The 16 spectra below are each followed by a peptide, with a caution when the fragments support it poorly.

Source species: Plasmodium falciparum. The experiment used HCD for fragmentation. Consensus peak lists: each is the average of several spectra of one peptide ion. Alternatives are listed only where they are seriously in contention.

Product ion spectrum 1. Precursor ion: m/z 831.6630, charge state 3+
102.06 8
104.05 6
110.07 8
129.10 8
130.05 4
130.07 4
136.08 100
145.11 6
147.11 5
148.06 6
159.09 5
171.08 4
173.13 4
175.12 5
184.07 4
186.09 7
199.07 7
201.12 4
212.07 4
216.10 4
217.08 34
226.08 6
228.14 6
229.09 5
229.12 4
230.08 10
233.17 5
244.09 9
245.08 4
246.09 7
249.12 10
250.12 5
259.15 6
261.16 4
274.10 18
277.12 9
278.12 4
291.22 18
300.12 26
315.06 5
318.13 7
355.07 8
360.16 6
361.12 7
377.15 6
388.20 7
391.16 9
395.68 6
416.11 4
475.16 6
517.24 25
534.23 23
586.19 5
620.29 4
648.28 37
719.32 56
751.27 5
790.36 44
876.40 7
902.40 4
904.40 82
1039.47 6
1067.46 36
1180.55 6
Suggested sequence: [+144.1021]-NEEMAANYLFENMNDFTS[+79.9663]E
ID confidence: 95%
Chemical formula: C100[13C]3H150N24[15N]O41PS2 | Share of listed intensity explained: 75%
Explained peaks: 102.06 is imm E | 104.05 is imm M | 130.05 is y1-H2O | 136.08 is imm Y | 145.11 is intact tag | 148.06 is y1 | 186.09 is internal AN | 216.10 is internal EN-CO | 217.08 is y2-H3PO4 | 226.08 is internal EN-H2O | 230.08 is internal ND | 233.17 is internal LF-CO | 244.09 is internal EN | 246.09 is internal NM | 249.12 is internal FT | 250.12 is internal NY-CO | 259.15 is b1 | 261.16 is internal LF | 277.12 is internal FE | 278.12 is internal NY | 315.06 is y2 | 318.13 is y3-H3PO4 | 361.12 is internal MND | 377.15 is internal NDF | 388.20 is b2 | 391.16 is internal FEN | 416.11 is y3 | 475.16 is internal NMND | 517.24 is b3 | 620.29 is a4 | 648.28 is b4 | 719.32 is b5 | 790.36 is b6 | 876.40 is a7 | 904.40 is b7 | 1039.47 is a8 | 1067.46 is b8 | 1180.55 is b9

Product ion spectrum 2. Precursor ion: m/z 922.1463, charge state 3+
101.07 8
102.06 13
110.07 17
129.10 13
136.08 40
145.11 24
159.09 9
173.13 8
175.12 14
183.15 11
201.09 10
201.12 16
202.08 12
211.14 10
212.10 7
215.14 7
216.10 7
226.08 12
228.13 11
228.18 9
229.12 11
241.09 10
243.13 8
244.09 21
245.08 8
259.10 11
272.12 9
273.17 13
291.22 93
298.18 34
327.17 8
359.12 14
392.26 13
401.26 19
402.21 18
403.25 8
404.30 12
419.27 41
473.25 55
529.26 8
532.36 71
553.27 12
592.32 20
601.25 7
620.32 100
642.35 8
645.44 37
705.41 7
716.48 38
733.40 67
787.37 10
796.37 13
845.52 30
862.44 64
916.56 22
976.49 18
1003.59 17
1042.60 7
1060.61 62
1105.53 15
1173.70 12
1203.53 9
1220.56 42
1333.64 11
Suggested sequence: [+144.1021]-QEAFLENEDLGNSLGSAEALLQK[+144.1021]
ID confidence: 99%
Chemical formula: C114[13C]6H194N30[15N]2O42 | Share of listed intensity explained: 80%
Explained peaks: 101.07 is imm Q | 102.06 is imm E | 145.11 is intact tag | 173.13 is internal SL-CO | 201.09 is internal EA | 201.12 is internal SL | 202.08 is internal NS | 215.14 is internal LE-CO | 216.10 is internal GSA | 226.08 is internal EN-H2O | 229.12 is internal DL | 241.09 is internal GNS-H2O | 243.13 is internal LE | 244.09 is internal EN | 245.08 is internal ED | 259.10 is internal GNS | 272.12 is internal AEA | 273.17 is b1 | 291.22 is y1 | 359.12 is internal NED | 401.26 is y2-H2O | 402.21 is b2 | 419.27 is y2 | 473.25 is b3 | 532.36 is y3 | 592.32 is a4 | 620.32 is b4 | 645.44 is y4 | 705.41 is a5 | 716.48 is y5 | 733.40 is b5 | 845.52 is y6 | 862.44 is b6 | 916.56 is y7 | 976.49 is b7 | 1003.59 is y8 | 1042.60 is y9-H2O | 1060.61 is y9 | 1105.53 is b8 | 1173.70 is y10 | 1203.53 is b9-NH3 | 1220.56 is b9 | 1333.64 is b10

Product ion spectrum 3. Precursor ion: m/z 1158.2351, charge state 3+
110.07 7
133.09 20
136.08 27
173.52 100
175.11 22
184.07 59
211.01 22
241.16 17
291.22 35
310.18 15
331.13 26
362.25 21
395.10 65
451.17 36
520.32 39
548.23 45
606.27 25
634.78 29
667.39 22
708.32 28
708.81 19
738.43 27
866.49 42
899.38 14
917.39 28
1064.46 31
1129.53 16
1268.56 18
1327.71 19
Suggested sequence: [+144.1021]-QC[+57.0215]DPNSAFFGFMGIAASSIFSNLGAAFGTAK[+144.1021]
ID confidence: 90%
Chemical formula: C151[13C]6H234N38[15N]2O45S2 | Share of listed intensity explained: 39%
Explained peaks: 291.22 is y1 | 362.25 is y2 | 520.32 is y4 | 548.23 is b3 | 667.39 is y5 | 738.43 is y6 | 866.49 is y8 | 899.38 is b7-H2O | 917.39 is b7 | 1064.46 is b8 | 1268.56 is b10 | 1327.71 is y12

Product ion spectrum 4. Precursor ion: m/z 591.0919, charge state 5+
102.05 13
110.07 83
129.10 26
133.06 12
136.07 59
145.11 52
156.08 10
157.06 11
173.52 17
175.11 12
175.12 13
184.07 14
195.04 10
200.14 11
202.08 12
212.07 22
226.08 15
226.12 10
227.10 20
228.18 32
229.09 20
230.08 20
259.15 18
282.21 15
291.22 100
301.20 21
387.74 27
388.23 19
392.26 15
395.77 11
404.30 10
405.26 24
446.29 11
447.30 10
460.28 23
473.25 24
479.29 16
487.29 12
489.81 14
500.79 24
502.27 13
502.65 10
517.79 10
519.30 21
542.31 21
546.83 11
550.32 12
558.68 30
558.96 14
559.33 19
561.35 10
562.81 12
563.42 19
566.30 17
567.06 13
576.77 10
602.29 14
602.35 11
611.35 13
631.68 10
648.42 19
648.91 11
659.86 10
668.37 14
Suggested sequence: [+144.1021]-NVDENNNENDSNLNENSTNLK[+144.1021]K[+144.1021]
ID confidence: 99%
Chemical formula: C110[13C]9H195N36[15N]3O48 | Share of listed intensity explained: 27%
Explained peaks: 102.05 is imm E | 145.11 is intact tag | 259.15 is b1 | 282.21 is y2 2+ | 291.22 is y1 | 395.77 is y4 2+ | 446.29 is y5 2+ | 473.25 is b3 | 489.81 is y6 2+ | 546.83 is y7 2+ | 602.29 is b4 | 602.35 is y8-H2O 2+ | 611.35 is y8 2+ | 659.86 is y9-NH3 2+ | 668.37 is y9 2+

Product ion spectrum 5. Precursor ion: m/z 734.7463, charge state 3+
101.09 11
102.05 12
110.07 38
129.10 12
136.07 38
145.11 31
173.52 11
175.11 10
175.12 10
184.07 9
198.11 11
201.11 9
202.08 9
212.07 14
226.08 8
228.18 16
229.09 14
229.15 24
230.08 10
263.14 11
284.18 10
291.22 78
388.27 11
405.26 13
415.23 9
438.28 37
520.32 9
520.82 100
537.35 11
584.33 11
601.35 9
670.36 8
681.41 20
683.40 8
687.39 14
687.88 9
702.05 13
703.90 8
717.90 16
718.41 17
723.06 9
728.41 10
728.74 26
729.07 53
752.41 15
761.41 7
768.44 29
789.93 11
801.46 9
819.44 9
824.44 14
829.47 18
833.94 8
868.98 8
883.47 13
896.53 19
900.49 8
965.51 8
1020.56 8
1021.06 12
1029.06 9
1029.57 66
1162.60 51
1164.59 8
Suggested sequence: [+144.1021]-RVSNVEAFDK[+144.1021]SGSVFK[+144.1021]
ID confidence: 99%
Chemical formula: C90[13C]9H160N25[15N]3O28 | Share of listed intensity explained: 61%
Explained peaks: 102.05 is imm E | 145.11 is intact tag | 184.07 is internal SN-H2O | 202.08 is internal SN | 291.22 is y1 | 415.23 is b6 2+ | 438.28 is y2 | 520.82 is y7 2+ | 537.35 is y3 | 584.33 is b4-NH3 | 601.35 is b4 | 681.41 is y5 | 683.40 is b5-NH3 | 687.39 is y10 2+ | 687.88 is y10 2+ isotope | 717.90 is b10 2+ | 718.41 is b10 2+ isotope | 728.74 is precursor-H2O 3+ | 729.07 is precursor-NH3 3+ | 752.41 is b11-H2O 2+ | 768.44 is y6 | 789.93 is b12 2+ | 824.44 is b13-H2O 2+ | 829.47 is b6 | 883.47 is b7-NH3 | 1029.57 is b8-H2O | 1162.60 is b9

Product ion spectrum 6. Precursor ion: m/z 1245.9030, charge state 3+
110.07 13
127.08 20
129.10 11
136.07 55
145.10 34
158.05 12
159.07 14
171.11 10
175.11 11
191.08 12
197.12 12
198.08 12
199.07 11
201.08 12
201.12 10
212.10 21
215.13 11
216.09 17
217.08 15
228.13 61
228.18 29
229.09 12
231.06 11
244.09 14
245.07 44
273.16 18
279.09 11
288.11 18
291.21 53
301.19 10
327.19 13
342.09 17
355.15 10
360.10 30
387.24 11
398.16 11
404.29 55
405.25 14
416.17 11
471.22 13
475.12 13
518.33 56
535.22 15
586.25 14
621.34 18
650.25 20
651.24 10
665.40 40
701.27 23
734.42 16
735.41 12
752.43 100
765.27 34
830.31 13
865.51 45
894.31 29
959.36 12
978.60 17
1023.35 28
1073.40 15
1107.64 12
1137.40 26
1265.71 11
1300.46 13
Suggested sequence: [+144.1021]-QM[+15.9949]DDDEENYDEDDEIGGLVQSAEIISFNK[+144.1021]L
ID confidence: 99%
Chemical formula: C152[13C]6H243N37[15N]2O63S | Share of listed intensity explained: 67%
Explained peaks: 136.07 is imm Y | 145.10 is intact tag | 228.13 is internal IGG | 273.16 is b1 | 288.11 is internal SAE | 327.19 is internal GGLV | 342.09 is internal DDE-H2O | 360.10 is internal DDE | 404.29 is y2 | 416.17 is internal QSAE | 471.22 is b3-CH4SO | 475.12 is internal DDDE | 518.33 is y3 | 535.22 is b3 | 586.25 is b4-CH4SO | 621.34 is internal SFNK[+144.1021] | 650.25 is b4 | 651.24 is b4 isotope | 665.40 is y4 | 701.27 is b5-CH4SO | 734.42 is y5-H2O | 735.41 is y5-NH3 | 752.43 is y5 | 765.27 is b5 | 830.31 is b6-CH4SO | 865.51 is y6 | 894.31 is b6 | 959.36 is b7-CH4SO | 978.60 is y7 | 1023.35 is b7 | 1073.40 is b8-CH4SO | 1107.64 is y8 | 1137.40 is b8 | 1265.71 is y10 | 1300.46 is b9

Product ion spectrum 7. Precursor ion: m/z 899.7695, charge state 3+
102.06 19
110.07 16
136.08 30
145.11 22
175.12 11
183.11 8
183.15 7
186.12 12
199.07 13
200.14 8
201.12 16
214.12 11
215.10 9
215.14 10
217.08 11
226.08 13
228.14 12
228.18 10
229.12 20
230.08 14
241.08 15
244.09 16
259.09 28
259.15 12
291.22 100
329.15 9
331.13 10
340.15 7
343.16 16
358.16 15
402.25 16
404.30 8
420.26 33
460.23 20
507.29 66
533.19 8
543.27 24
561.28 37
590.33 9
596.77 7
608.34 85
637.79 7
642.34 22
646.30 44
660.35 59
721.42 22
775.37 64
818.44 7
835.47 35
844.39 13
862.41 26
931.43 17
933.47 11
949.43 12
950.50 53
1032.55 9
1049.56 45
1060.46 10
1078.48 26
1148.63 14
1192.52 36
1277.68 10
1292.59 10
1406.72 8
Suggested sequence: [+144.1021]-NSNTVDSSENVEEVVDNLTSEK[+144.1021]
ID confidence: 99%
Chemical formula: C104[13C]6H181N29[15N]2O47 | Share of listed intensity explained: 88%
Explained peaks: 102.06 is imm E | 145.11 is intact tag | 183.11 is internal TV-H2O | 186.12 is internal NV-CO | 199.07 is internal SE-H2O | 200.14 is internal NL-CO | 201.12 is internal TV | 214.12 is internal NV | 215.10 is internal VD | 215.14 is internal LT | 217.08 is internal SE | 226.08 is internal EN-H2O | 228.14 is internal NL | 229.12 is internal VE | 230.08 is internal DN | 241.08 is internal EE-H2O | 244.09 is internal EN | 259.09 is internal EE | 259.15 is b1 | 291.22 is y1 | 329.15 is internal VDN | 331.13 is internal SEN | 340.15 is internal VEE-H2O | 343.16 is internal ENV | 358.16 is internal VEE | 402.25 is y2-H2O | 420.26 is y2 | 460.23 is b3 | 507.29 is y3 | 543.27 is b4-H2O | 561.28 is b4 | 590.33 is y4-H2O | 608.34 is y4 | 642.34 is b5-H2O | 660.35 is b5 | 721.42 is y5 | 775.37 is b6 | 818.44 is y6-NH3 | 835.47 is y6 | 844.39 is b7-H2O | 862.41 is b7 | 931.43 is b8-H2O | 933.47 is y7-NH3 | 949.43 is b8 | 950.50 is y7 | 1032.55 is y8-NH3 | 1049.56 is y8 | 1060.46 is b9-H2O | 1078.48 is b9 | 1148.63 is y9 | 1192.52 is b10 | 1277.68 is y10 | 1406.72 is y11

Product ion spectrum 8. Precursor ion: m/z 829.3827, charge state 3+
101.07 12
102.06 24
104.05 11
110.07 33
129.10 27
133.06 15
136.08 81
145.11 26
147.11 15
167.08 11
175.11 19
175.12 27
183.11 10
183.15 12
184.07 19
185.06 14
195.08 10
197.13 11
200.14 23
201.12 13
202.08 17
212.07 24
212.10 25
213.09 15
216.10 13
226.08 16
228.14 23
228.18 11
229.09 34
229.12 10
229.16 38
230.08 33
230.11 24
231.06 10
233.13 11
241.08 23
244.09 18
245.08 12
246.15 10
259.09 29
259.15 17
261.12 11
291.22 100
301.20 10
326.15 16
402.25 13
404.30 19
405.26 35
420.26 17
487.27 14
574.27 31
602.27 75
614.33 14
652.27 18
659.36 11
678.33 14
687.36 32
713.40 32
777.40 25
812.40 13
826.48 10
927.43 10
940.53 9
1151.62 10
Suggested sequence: [+144.1021]-NNDNPIDDDNPNNIVEM[+15.9949]NLR
ID confidence: 90%
Chemical formula: C97[13C]3H160N31[15N]O40S | Share of listed intensity explained: 27%
Explained peaks: 102.06 is imm E | 104.05 is imm M | 145.11 is intact tag | 175.12 is y1 | 259.15 is b1 | 402.25 is y3 | 574.27 is a4 | 602.27 is b4 | 614.33 is y5-CH4SO | 678.33 is y5 | 713.40 is y6-CH4SO | 777.40 is y6 | 812.40 is b6 | 826.48 is y7-CH4SO | 927.43 is b7 | 940.53 is y8-CH4SO | 1151.62 is y10-CH4SO

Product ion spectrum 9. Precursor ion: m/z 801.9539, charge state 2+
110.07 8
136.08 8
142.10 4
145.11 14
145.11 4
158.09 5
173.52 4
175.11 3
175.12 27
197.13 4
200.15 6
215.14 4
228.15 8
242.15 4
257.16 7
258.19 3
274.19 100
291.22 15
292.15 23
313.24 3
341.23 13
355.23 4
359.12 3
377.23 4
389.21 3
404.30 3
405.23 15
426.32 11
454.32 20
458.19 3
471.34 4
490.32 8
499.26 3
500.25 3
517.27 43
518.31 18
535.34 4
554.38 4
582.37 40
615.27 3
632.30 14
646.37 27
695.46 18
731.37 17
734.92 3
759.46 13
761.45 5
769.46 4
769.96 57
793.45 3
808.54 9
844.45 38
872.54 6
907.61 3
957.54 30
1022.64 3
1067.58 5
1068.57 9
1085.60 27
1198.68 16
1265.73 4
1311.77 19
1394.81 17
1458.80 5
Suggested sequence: [+144.1021]-M[+15.9949]LLQILVDQDVR
ID confidence: 99%
Chemical formula: C67[13C]3H123N18[15N]O21S | Share of listed intensity explained: 84%
Explained peaks: 145.11 is intact tag | 158.09 is y1-NH3 | 175.12 is y1 | 242.15 is internal LQ | 257.16 is y2-NH3 | 274.19 is y2 | 292.15 is b1 | 341.23 is b2-CH4SO | 355.23 is internal LLQ | 359.12 is internal DQD | 377.23 is a2 | 389.21 is y3 | 405.23 is b2 | 454.32 is b3-CH4SO | 458.19 is internal VDQD | 490.32 is a3 | 499.26 is y4-H2O | 500.25 is y4-NH3 | 517.27 is y4 | 518.31 is b3 | 582.37 is b4-CH4SO | 615.27 is y5-NH3 | 632.30 is y5 | 646.37 is b4 | 695.46 is b5-CH4SO | 731.37 is y6 | 759.46 is b5 | 769.96 is precursor-CH4SO 2+ | 793.45 is precursor-NH3 2+ | 808.54 is b6-CH4SO | 844.45 is y7 | 872.54 is b6 | 907.61 is b7-CH4SO | 957.54 is y8 | 1022.64 is b8-CH4SO | 1067.58 is y9-H2O | 1068.57 is y9-NH3 | 1085.60 is y9 | 1198.68 is y10 | 1265.73 is b10-CH4SO | 1311.77 is y11

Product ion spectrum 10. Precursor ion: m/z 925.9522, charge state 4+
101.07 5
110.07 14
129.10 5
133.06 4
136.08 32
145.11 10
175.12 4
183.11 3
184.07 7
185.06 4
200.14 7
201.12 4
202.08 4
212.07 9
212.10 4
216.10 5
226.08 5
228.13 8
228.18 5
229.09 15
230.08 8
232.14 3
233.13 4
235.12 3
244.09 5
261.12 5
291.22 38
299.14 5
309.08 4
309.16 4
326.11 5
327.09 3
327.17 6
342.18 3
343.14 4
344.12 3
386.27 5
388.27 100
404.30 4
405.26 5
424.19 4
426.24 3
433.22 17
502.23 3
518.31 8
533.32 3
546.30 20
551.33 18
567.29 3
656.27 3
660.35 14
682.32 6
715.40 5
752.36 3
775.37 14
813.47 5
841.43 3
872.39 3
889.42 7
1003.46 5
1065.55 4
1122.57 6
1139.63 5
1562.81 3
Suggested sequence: [+144.1021]-SSNLNDNNNNNLNGTTGLHPYYPTQVYYPK[+144.1021]
ID confidence: 90%
Chemical formula: C157[13C]6H242N44[15N]2O53 | Share of listed intensity explained: 79%
Explained peaks: 101.07 is imm Q | 110.07 is imm H | 136.08 is imm Y | 145.11 is intact tag | 184.07 is internal SN-H2O | 200.14 is internal NL-CO | 202.08 is internal SN | 228.13 is internal NL | 229.09 is internal NN | 230.08 is internal ND | 232.14 is b1 | 233.13 is internal PY-CO | 235.12 is internal HP | 261.12 is internal PY | 291.22 is y1 | 309.16 is internal PTQ-H2O | 327.17 is internal PTQ | 342.18 is internal NLN | 343.14 is internal NNN | 344.12 is internal NDN | 388.27 is y2 | 424.19 is internal PYY | 426.24 is internal PTQV | 433.22 is b3 | 518.31 is a4 | 533.32 is y3-H2O | 546.30 is b4 | 551.33 is y3 | 567.29 is y12 3+ | 660.35 is b5 | 752.36 is internal PTQVYY | 775.37 is b6 | 813.47 is y5 | 841.43 is y12-H2O 2+ | 872.39 is b7-NH3 | 889.42 is b7 | 1003.46 is b8 | 1139.63 is y8 | 1562.81 is y11

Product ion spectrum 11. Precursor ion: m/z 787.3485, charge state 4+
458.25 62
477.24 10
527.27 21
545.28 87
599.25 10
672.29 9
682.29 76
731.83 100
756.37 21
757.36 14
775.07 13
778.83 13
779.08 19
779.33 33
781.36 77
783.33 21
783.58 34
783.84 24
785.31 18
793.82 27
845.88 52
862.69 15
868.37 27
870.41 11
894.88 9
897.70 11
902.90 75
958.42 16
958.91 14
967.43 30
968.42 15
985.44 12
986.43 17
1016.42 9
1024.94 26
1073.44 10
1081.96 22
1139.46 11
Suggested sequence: [+144.1021]-NAQSPNNDNDQNEVVGANEREDDSTNR
ID confidence: 90%
Chemical formula: C118[13C]3H192N43[15N]O55 | Share of listed intensity explained: 63%
Explained peaks: 458.25 is b3 | 477.24 is y4 | 527.27 is b4-H2O | 545.28 is b4 | 682.29 is y12 2+ | 731.83 is y13 2+ | 756.37 is b6 | 781.36 is y14 2+ | 845.88 is y15 2+ | 870.41 is b7 | 902.90 is y16 2+ | 958.42 is y17-NH3 2+ | 958.91 is y17-NH3 2+ isotope | 967.43 is b8-H2O | 968.42 is b8-NH3 | 985.44 is b8

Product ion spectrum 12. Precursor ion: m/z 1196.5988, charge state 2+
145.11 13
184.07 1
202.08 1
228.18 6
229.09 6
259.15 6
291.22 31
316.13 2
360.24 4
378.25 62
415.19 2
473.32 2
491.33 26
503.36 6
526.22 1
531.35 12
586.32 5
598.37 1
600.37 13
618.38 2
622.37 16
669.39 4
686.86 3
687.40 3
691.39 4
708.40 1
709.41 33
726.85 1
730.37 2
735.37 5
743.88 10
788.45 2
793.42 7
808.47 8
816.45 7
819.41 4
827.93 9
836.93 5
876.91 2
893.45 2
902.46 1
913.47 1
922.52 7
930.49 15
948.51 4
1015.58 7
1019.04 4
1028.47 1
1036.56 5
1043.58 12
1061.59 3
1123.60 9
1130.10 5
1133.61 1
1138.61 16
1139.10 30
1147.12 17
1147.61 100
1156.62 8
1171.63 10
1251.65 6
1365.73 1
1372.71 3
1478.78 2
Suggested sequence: [+144.1021]-NK[+144.1021]SS[+79.9663]ENIQSNNVSMISK[+144.1021]
ID confidence: 65%
Alternatives: [+144.1021]-NK[+144.1021]S[+79.9663]SENIQSNNVSMISK[+144.1021] (35%)
Same sequence; the site is what is uncertain.
Explained peaks (first sequence): 145.11 is intact tag | 184.07 is internal SN-H2O | 202.08 is internal SN | 229.09 is internal NN | 259.15 is b1 | 291.22 is y1 | 316.13 is internal SNN | 360.24 is y2-H2O | 378.25 is y2 | 415.19 is internal SNNV | 473.32 is y3-H2O | 491.33 is y3 | 503.36 is a2 | 531.35 is b2 | 586.32 is b8-H3PO4 2+ | 600.37 is b3-H2O | 618.38 is b3 | 622.37 is y4 | 686.86 is b10-H3PO4 2+ | 687.40 is b4-H3PO4 | 691.39 is y5-H2O | 709.41 is y5 | 726.85 is b10-H2O 2+ | 743.88 is b11-H3PO4 2+ | 793.42 is b12-H3PO4 2+ | 808.47 is y6 | 816.45 is b5-H3PO4 | 836.93 is b13-H3PO4 2+ | 876.91 is b13-H2O 2+ | 902.46 is b14-H3PO4 2+ | 922.52 is y7 | 930.49 is b6-H3PO4 | 1028.47 is b6 | 1036.56 is y8 | 1043.58 is b7-H3PO4 | 1123.60 is y9 | 1147.61 is precursor-H3PO4 2+ | 1171.63 is b8-H3PO4 | 1251.65 is y10 | 1372.71 is b10-H3PO4 | 1478.78 is y12

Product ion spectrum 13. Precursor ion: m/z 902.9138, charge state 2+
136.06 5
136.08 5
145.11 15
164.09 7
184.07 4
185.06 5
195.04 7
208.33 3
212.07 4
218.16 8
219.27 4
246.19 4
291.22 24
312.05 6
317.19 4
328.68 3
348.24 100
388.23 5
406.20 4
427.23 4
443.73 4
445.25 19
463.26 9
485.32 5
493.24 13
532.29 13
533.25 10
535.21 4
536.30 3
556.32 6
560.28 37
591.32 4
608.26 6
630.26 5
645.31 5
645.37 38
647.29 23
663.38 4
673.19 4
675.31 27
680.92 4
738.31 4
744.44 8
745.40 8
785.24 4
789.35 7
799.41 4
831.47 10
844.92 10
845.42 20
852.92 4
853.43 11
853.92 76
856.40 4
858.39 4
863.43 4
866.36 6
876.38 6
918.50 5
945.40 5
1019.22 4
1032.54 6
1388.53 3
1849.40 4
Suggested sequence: [+144.1021]-TAQDDNSSVLS[+79.9663]DGK[+144.1021]
ID confidence: 99%
Chemical formula: C64[13C]6H118N19[15N]2O32P | Share of listed intensity explained: 62%
Explained peaks: 145.11 is intact tag | 218.16 is a1 | 291.22 is y1 | 317.19 is b2 | 348.24 is y2 | 445.25 is b3 | 463.26 is y3 | 532.29 is y4-H3PO4 | 560.28 is b4 | 630.26 is y4 | 645.37 is y5-H3PO4 | 675.31 is b5 | 744.44 is y6-H3PO4 | 789.35 is b6 | 831.47 is y7-H3PO4 | 853.92 is precursor-H3PO4 2+ | 876.38 is b7 | 918.50 is y8-H3PO4 | 945.40 is b8-H2O | 1032.54 is y9-H3PO4

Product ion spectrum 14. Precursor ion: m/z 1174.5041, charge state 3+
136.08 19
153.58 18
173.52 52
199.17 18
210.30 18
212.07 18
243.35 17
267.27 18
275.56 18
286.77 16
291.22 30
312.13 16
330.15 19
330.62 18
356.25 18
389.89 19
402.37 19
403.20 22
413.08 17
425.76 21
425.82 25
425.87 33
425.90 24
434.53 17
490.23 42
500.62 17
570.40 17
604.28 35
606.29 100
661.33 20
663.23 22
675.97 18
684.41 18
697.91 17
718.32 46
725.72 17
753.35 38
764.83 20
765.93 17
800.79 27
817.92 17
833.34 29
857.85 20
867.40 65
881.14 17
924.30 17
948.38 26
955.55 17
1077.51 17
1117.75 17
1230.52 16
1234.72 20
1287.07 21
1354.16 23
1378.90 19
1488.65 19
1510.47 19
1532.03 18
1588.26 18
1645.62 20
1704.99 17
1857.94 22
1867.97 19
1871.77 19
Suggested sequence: [+144.1021]-SASSEFNYNM[+15.9949]NDGLNNLNNNSIDDNNSNNR
ID confidence: 90%
Chemical formula: C136[13C]3H213N46[15N]O59S | Share of listed intensity explained: 28%
Explained peaks: 136.08 is imm Y | 403.20 is y3 | 490.23 is y4 | 604.28 is y5 | 606.29 is b5 | 718.32 is y6 | 753.35 is b6 | 833.34 is y7 | 867.40 is b7 | 948.38 is y8

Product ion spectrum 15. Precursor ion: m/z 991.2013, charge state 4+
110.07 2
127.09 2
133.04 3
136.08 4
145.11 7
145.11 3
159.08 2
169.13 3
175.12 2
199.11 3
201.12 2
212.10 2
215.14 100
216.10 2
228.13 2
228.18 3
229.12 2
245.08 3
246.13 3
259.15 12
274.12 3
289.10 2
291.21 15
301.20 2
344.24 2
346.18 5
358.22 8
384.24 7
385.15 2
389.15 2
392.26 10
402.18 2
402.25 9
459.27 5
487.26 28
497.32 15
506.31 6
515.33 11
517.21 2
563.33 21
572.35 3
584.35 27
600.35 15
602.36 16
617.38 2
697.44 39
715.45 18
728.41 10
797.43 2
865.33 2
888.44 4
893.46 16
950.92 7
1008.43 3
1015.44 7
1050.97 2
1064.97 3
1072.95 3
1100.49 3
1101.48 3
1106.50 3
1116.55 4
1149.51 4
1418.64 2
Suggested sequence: [+144.1021]-NVELQC[+57.0215]LDADDAK[+144.1021]ATFDEEEGRDEYDEVAMPV
ID confidence: 90%
Chemical formula: C161[13C]6H257N41[15N]2O64S2 | Share of listed intensity explained: 46%
Explained peaks: 133.04 is imm C(cam) | 136.08 is imm Y | 145.11 is intact tag | 201.12 is internal VE-CO | 215.14 is y2 | 229.12 is internal VE | 245.08 is internal DE | 246.13 is internal C[+57.0215]L-CO | 259.15 is b1 | 274.12 is internal C[+57.0215]L | 289.10 is internal QC[+57.0215] | 344.24 is internal AK[+144.1021] | 346.18 is y3 | 358.22 is b2 | 389.15 is internal C[+57.0215]LD | 402.18 is internal LQC[+57.0215] | 459.27 is a3 | 487.26 is b3 | 517.21 is internal QC[+57.0215]LD | 572.35 is a4 | 600.35 is b4 | 728.41 is b5 | 888.44 is b6 | 1106.50 is b26 3+ | 1116.55 is b8 | 1149.51 is b27 3+

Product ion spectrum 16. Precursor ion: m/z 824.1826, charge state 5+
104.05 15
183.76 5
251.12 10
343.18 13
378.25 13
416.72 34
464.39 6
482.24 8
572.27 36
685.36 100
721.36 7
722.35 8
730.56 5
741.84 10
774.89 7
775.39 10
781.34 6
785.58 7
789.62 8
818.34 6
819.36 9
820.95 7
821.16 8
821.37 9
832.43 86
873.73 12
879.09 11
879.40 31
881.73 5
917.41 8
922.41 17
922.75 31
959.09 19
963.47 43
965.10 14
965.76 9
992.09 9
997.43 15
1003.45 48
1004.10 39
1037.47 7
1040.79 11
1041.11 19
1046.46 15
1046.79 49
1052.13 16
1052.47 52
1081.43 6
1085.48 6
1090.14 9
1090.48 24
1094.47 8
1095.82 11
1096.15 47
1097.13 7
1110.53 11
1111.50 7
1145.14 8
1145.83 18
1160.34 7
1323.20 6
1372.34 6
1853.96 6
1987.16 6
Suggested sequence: [+144.1021]-SPENLFMFDQEYNINEDHK[+144.1021]GEINNNDNDNSK[+144.1021]
ID confidence: 90%
Chemical formula: C166[13C]9H262N47[15N]3O63S | Share of listed intensity explained: 38%
Explained peaks: 104.05 is imm M | 378.25 is y2 | 572.27 is b4 | 685.36 is b5 | 721.36 is y5 | 819.36 is y6-NH3 | 832.43 is b6 | 879.09 is y20 3+ | 963.47 is b7 | 1046.46 is y8-H2O | 1052.13 is y24 3+ | 1052.47 is y24 3+ isotope | 1095.82 is y25 3+ | 1110.53 is b8